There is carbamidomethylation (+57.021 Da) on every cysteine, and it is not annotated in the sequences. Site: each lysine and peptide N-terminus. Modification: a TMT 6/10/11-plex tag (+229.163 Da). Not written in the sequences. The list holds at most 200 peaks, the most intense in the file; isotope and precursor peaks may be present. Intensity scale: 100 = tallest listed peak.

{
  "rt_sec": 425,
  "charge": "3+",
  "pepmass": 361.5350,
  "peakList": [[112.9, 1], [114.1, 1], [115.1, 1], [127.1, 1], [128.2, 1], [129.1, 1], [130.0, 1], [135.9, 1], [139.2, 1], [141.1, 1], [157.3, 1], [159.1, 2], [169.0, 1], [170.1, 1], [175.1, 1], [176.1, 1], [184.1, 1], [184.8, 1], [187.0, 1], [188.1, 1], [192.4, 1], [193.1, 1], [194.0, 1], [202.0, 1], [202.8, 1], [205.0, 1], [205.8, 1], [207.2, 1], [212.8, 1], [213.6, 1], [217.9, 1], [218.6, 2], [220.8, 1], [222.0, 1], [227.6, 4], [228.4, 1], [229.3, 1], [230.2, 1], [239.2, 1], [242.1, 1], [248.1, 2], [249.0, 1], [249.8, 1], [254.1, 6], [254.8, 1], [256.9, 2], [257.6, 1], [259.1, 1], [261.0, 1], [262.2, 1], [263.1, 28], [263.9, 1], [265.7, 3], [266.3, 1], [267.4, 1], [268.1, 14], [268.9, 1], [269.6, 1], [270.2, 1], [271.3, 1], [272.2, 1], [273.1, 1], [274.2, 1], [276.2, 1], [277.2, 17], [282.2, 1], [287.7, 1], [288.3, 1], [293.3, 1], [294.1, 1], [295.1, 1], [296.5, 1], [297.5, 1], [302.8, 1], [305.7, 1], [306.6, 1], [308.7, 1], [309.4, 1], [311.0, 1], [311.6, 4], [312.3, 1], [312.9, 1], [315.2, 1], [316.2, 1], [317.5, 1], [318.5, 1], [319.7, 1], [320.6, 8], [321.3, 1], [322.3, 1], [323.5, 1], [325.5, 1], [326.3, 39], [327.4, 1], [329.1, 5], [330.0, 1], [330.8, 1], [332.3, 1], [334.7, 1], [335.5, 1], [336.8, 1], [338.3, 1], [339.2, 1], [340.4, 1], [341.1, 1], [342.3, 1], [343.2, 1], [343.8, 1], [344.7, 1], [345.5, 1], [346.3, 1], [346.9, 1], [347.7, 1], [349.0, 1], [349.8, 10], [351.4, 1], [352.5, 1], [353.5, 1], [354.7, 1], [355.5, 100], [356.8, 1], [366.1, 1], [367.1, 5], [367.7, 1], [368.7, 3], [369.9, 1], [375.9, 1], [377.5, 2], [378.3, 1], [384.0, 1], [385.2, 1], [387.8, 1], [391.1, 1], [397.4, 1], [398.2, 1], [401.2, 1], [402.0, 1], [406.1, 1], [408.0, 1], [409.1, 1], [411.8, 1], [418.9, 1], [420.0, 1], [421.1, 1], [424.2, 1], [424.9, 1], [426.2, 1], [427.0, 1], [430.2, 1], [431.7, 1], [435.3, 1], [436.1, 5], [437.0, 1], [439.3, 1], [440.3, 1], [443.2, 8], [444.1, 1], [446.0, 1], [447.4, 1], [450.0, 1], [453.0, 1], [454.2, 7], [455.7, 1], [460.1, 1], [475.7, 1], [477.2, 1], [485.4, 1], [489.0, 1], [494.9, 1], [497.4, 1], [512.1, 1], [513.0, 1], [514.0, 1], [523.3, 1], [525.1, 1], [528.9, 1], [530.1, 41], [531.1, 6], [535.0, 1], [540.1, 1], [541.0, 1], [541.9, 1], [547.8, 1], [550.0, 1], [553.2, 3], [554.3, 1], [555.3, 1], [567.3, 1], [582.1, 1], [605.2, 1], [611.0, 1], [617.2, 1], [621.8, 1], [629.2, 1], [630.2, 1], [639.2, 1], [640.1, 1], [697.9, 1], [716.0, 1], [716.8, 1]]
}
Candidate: HSVSNGPR
Match probability: 99%
Modified residues: only the fixed ones
Precursor error: +0.0 ppm
Share of listed intensity explained: 66%
Bonds covered: 5 of 7
Protein match: Ubiquitin carboxyl-terminal hydrolase 10 (Usp10, P52479)
Taxon: Mus musculus
Measured neutral mass: 1081.583 Da
Order taken from the database: G6-R8
Peaks accounted for: precursor-H2O+++ at 355.5 | y5 at 530.1 | b3++ at 277.2 | b3-H2O++ at 268.1 | y7-H2O++ at 349.8 | y4 at 443.2 | b4++ at 320.6 | b2 at 454.2 | y5 isotope at 531.1 | y2-H2O at 254.1 | b2-H2O at 436.1 | b1 at 367.1 | y3 at 329.1 | b4-H2O++ at 311.6 | b2++ at 227.6 | b3 at 553.2 | y5++ at 265.7 | b5-H2O++ at 368.7 | b2-H2O isotope at 437.0 | y4 isotope at 444.1 | b3 isotope at 554.3

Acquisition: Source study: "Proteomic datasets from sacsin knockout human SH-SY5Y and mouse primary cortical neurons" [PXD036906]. The sample under study is from Mus musculus. The protease here was trypsin. Fragmentation was carried out by CID. Low-resolution MS/MS; allow 0.5 m/z on fragment masses.